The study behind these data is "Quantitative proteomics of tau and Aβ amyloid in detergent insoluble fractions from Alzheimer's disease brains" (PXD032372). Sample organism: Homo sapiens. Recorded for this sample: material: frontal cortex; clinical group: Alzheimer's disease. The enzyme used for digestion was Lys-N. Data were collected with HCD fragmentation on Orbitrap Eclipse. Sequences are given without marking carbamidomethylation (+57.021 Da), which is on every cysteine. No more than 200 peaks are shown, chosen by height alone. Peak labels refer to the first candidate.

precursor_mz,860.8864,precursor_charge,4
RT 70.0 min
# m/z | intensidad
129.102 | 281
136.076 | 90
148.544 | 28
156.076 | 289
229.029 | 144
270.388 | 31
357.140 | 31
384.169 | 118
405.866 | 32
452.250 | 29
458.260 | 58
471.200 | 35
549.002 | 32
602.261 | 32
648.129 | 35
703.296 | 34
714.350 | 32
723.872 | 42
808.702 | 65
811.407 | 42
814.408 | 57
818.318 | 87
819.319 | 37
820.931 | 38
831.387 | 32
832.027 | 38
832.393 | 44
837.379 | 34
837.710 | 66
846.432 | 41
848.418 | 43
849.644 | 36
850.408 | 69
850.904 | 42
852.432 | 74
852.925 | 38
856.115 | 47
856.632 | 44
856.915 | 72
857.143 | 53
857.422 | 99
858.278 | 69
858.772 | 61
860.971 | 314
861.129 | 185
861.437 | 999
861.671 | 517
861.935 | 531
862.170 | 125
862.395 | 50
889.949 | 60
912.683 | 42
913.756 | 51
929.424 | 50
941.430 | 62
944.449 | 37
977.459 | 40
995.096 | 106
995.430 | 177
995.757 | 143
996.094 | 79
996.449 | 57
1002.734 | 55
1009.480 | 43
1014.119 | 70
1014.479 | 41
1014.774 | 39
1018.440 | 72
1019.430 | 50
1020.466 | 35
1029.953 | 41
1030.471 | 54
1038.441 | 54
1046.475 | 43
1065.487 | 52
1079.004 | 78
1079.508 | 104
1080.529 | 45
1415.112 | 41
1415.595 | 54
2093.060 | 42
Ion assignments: [(156.08, "y1 +H"), (384.17, "y3 +PM"), (471.20, "y4 +S"), (703.30, "y6 +TM"), (818.32, "y7 +D"), (1018.44, "y9 +SI"), (1029.95, "y18^2"), (1415.11, "y24^2"), (995.10, "y26^3 +PG"), (458.26, "b4"), (814.41, "b8"), (977.46, "b9 +Y"), (1079.00, "b19^2"), (837.38, "b22^3 +HES"), (1020.47, "b18-H2O^2"), (856.63, "parent-NH3^4"), (357.14, "internal-PGSD"), (136.08, "Y immonium"), (819.32, "y7 isotope"), (837.71, "b22^3 isotope"), (995.43, "y26^3 isotope"), (995.76, "y26^3 2nd isotope"), (996.09, "y26^3 3rd isotope"), (1079.51, "b19^2 isotope")]
Potential peptides:
1) KSIEPGSDYYELSDTRESVHESIDTMSPMH, probability 90%
Modified residues: none; Elemental formula: C145H222N38O55S2; Calculated monoisotopic mass: 3439.5184 Da; Intensity explained: 26%; Bonds covered: 13 of 29; Protein match: Microtubule-associated protein 2 (MAP2, P11137); Position in protein: 584-613; Neutral mass: 3439.516 Da; Order not fixed by the main ion series: K1-E4, P5-G6, S7-D8, Y10-L12, S13-V19, H20-E21, T25-M26, P28-M29